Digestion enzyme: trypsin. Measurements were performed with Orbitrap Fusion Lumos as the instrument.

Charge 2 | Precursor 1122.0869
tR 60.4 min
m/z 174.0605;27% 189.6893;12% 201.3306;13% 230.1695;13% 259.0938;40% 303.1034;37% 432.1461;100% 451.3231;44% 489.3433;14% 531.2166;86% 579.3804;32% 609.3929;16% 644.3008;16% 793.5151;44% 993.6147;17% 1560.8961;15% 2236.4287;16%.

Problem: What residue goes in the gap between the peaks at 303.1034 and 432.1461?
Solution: Difference 129.0427, in line with glutamate (E) (residue mass 129.0426).

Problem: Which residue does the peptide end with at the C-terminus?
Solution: Lysine (K)

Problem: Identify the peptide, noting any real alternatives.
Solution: [Acetyl]-MEEVIWEQYTVTLQK[TMTpro], 0.99

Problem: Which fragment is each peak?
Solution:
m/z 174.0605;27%[b1] 189.6893;12%[n/a] 201.3306;13%[n/a] 230.1695;13%[n/a] 259.0938;40%[internal EE] 303.1034;37%[b2] 432.1461;100%[b3] 451.3231;44%[y1] 489.3433;14%[n/a] 531.2166;86%[b4] 579.3804;32%[y2] 609.3929;16%[n/a] 644.3008;16%[b5] 793.5151;44%[y4] 993.6147;17%[n/a] 1560.8961;15%[n/a] 2236.4287;16%[n/a].

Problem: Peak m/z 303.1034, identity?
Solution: It is b2 at m/z 303.1034: the first 2 residues (ME), charge 1+.

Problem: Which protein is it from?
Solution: Tight junction protein 2 (Tjp2, Q9Z0U1), residues 1 to 15.